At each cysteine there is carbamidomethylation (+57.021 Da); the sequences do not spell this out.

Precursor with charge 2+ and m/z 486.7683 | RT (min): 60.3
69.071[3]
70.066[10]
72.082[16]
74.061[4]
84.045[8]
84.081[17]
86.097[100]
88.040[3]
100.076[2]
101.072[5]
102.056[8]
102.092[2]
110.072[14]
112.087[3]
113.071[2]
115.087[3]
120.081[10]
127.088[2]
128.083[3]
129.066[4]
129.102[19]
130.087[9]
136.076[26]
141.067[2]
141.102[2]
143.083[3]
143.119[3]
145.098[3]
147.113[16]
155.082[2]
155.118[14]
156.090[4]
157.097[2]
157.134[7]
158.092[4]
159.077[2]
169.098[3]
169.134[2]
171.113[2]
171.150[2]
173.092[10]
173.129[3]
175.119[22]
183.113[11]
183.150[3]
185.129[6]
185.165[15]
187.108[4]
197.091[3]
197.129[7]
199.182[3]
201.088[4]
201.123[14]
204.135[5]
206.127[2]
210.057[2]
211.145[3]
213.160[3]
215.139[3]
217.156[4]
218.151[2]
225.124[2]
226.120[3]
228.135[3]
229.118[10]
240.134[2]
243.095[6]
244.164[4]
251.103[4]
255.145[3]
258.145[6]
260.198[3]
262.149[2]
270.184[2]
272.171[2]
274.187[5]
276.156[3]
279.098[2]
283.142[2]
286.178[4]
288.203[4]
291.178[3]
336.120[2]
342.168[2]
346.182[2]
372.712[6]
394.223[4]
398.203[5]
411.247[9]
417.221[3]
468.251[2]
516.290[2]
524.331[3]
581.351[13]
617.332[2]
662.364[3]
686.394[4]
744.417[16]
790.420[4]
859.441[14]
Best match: IDYGIHVR
Match probability: 99%
Modifications: none | Precursor mass error: +3.3 ppm | Backbone bonds with an ion: 7 of 7 | Protein match: Methionine aminopeptidase 2 (map-2, H1UBK1) | Residues: 238-245 | Taxon: Caenorhabditis elegans | Order not fixed by the main ion series: none
Peaks accounted for:
imm. V: 72.082
imm. L/I: 86.097
imm. D: 88.040
imm. H: 110.072
imm. R-NH3: 112.087
imm. Y: 136.076
int GI-CO: 143.119
y(1)-NH3: 158.092
int GI: 171.113
y(1): 175.119
a(2): 201.123
b(2): 229.118
int DY-CO: 251.103
y(2): 274.187
int DY: 279.098
y(5)^2: 291.178
int DYG: 336.120
y(6)^2: 372.712
y(3)-NH3: 394.223
y(3): 411.247
y(4): 524.331
y(5): 581.351
y(6): 744.417
y(7): 859.441

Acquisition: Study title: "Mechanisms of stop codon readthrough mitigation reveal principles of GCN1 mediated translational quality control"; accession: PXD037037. Species in the dataset: Caenorhabditis elegans and Homo sapiens. Proteolysis: trypsin. Tandem mass spectra were obtained on Q Exactive HF by means of HCD fragmentation.